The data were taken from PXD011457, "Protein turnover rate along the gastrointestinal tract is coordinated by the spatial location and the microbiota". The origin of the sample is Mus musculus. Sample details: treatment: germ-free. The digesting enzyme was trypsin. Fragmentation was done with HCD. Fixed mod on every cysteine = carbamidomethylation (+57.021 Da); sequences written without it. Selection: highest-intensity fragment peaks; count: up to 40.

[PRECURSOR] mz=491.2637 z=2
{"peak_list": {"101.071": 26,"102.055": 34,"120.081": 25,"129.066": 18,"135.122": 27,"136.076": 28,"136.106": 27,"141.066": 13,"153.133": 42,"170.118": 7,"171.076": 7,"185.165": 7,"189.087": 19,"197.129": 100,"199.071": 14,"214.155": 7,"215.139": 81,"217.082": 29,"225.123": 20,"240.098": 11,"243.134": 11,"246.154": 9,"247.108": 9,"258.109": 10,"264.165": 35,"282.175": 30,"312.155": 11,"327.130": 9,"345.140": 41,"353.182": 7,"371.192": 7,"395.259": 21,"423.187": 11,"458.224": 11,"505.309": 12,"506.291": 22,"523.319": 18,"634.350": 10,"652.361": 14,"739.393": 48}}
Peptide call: ELSEQIEK[Label:13C(6)], very high
Modified residues: a heavy SILAC label on K8
Calculated monoisotopic mass: 980.5122 Da
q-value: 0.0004
Source protein: Ezrin (Ezr, P26040)
Species: Mus musculus
Stretches of unproven order: E1-L2
Peaks accounted for:
m/z 101.071: immonium Q
m/z 102.055: a1
m/z 135.122: y1-H2O
m/z 136.106: y1-NH3
m/z 153.133: y1
m/z 189.087: int. SE-CO
m/z 199.071: int. SE-H2O
m/z 215.139: a2
m/z 217.082: int. SE
m/z 225.123: b2-H2O
m/z 240.098: int. EQ-H2O
m/z 243.134: b2
m/z 258.109: int. EQ
m/z 264.165: y2-H2O
m/z 282.175: y2
m/z 312.155: b3-H2O
m/z 327.130: int. SEQ-H2O
m/z 345.140: int. SEQ
m/z 353.182: int. EQI-H2O
m/z 371.192: int. EQI
m/z 395.259: y3
m/z 458.224: int. LSEQ
m/z 505.309: y4-H2O
m/z 506.291: y4-NH3
m/z 523.319: y4
m/z 634.350: y5-H2O
m/z 652.361: y5
m/z 739.393: y6